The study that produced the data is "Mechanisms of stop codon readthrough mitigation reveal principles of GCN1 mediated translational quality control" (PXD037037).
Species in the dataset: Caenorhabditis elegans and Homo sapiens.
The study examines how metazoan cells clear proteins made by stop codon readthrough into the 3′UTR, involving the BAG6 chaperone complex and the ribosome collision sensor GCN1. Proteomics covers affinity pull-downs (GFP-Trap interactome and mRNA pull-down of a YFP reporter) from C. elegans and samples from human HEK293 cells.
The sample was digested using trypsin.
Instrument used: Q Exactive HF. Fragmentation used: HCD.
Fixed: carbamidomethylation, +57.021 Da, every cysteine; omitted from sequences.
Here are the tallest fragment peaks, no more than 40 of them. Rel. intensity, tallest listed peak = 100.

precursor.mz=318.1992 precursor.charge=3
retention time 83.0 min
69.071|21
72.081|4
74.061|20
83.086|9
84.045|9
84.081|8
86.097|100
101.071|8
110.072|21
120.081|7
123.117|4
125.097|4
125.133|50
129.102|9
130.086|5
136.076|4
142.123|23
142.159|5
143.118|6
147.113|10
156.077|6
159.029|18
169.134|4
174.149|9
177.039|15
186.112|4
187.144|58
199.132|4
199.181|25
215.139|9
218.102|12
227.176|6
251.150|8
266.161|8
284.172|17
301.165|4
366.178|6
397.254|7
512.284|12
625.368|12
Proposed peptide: TLLLDLHK - firm
PTMs: none | Precursor mass error: +0.5 ppm | Matched intensity: 60% | Cleavages seen: 6 of 7 | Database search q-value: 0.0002 | Species: Caenorhabditis elegans | Precursor neutral mass: 951.576 Da
Peaks accounted for:
86.10	imm(L/I)
187.14	a2
199.18	internal-LL-CO
110.07	imm(H)
74.06	y1++
284.17	y2
512.28	y4
625.37	y5
147.11	y1
129.10	y1-H2O
215.14	b2
266.16	y2-H2O
251.15	internal-LH
84.08	imm(K-NH3)
397.25	y3
366.18	internal-DLH
227.18	internal-LL
130.09	y1-NH3
199.13	y3++